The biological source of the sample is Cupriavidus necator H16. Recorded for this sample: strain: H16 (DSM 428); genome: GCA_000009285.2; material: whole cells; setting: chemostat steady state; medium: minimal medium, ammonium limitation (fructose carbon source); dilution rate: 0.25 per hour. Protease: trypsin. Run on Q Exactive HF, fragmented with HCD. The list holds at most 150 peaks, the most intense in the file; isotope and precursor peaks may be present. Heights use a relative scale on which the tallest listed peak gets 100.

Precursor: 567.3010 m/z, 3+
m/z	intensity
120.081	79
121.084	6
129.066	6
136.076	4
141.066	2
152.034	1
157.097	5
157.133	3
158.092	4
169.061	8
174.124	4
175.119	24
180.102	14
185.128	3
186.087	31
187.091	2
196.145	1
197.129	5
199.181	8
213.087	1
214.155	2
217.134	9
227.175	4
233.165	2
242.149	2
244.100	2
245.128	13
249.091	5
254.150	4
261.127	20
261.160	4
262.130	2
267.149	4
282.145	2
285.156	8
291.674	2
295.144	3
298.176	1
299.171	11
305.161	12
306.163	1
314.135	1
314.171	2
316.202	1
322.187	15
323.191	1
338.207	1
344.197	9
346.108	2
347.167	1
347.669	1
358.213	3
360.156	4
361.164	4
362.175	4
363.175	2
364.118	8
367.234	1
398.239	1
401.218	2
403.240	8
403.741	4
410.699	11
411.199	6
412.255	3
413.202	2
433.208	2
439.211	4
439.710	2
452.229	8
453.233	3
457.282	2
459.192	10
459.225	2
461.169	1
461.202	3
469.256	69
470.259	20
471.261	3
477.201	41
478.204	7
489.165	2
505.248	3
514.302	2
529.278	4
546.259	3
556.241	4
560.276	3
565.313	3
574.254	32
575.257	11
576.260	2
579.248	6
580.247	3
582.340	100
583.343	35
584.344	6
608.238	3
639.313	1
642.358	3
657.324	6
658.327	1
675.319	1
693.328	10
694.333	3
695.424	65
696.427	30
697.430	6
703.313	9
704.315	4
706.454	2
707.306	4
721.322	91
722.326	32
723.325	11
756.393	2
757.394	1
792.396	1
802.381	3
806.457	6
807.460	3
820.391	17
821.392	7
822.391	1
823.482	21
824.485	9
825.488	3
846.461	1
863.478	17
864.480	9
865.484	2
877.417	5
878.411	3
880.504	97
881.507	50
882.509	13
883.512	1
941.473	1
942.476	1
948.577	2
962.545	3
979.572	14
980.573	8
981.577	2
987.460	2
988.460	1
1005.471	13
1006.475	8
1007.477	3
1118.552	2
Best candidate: IM(+15.99)TDPFVGQLIFFR (almost certain, 99%)
Monoisotopic mass: 1698.8803 Da; Matched intensity: 90%; Bonds covered: 12 of 13; From protein: Elongation factor G (fusA, Q0K611); Residues: 324-337; Measured neutral mass: 1698.881 Da
Peak assignments: 120.081 imm(F) | 121.084 imm(F) 13C | 157.097 int VG | 158.092 y1-NH3 | 175.119 y1 | 186.087 int GQ | 187.091 int GQ 13C | 197.129 b2-CH4SO | 199.181 int LI-CO | 213.087 int DP | 214.155 int QL-CO | 217.134 int PF-CO | 227.175 int LI | 233.165 int IF-CO | 242.149 int QL | 245.128 int PF | 249.091 int M(+15.99)T | 261.127 b2 | 261.160 int IF | 262.130 b2 13C | 267.149 int FF-CO | 285.156 int VGQ | 291.674 y4 2+ | 295.144 int FF | 298.176 b3-CH4SO | 299.171 int GQL | 305.161 y2-NH3 | 306.163 y2-NH3 13C | 314.135 int TDP | 322.187 y2 | 323.191 y2 13C | 344.197 int PFV | 346.108 int M(+15.99)TD-H2O | 360.156 int DPF | 362.175 b3 | 363.175 b3 13C | 364.118 int M(+15.99)TD | 398.239 int VGQL | 401.218 int PFVG | 412.255 int GQLI | 413.202 b4-CH4SO | 452.229 y3-NH3 | 453.233 y3-NH3 13C | 459.192 b4-H2O | 459.225 int DPFV | 461.169 int M(+15.99)TDP | 461.202 int TDPF | 469.256 y3 | 470.259 y3 13C | 471.261 y3 13C2 | 477.201 b4 | 478.204 b4 13C | 529.278 int PFVGQ | 546.259 a5 | 556.241 b5-H2O | 565.313 y4-NH3 | 574.254 b5 | 575.257 b5 13C | 576.260 b5 13C2 | 582.340 y4 | 583.343 y4 13C | 584.344 y4 13C2 | 642.358 int PFVGQL | 657.324 b6-CH4SO | 658.327 b6-CH4SO 13C | 693.328 a6 | 694.333 a6 13C | 695.424 y5 | 696.427 y5 13C | 697.430 y5 13C2 | 703.313 b6-H2O | 704.315 b6-H2O 13C | 721.322 b6 | 722.326 b6 13C | 723.325 b6 13C2 | 756.393 b7-CH4SO | 757.394 b7-CH4SO 13C | 792.396 a7 | 802.381 b7-H2O | 806.457 y6-NH3 | 807.460 y6-NH3 13C | 820.391 b7 | 821.392 b7 13C | 822.391 b7 13C2 | 823.482 y6 | 824.485 y6 13C | 825.488 y6 13C2 | 863.478 y7-NH3 | 864.480 y7-NH3 13C | 865.484 y7-NH3 13C2 | 877.417 b8 | 880.504 y7 | 881.507 y7 13C | 882.509 y7 13C2 | 883.512 y7 13C3 | 941.473 b9-CH4SO | 942.476 b9-CH4SO 13C | 962.545 y8-NH3 | 979.572 y8 | 980.573 y8 13C | 981.577 y8 13C2 | 987.460 b9-H2O | 988.460 b9-H2O 13C | 1005.471 b9 | 1006.475 b9 13C | 1007.477 b9 13C2 | 1118.552 b10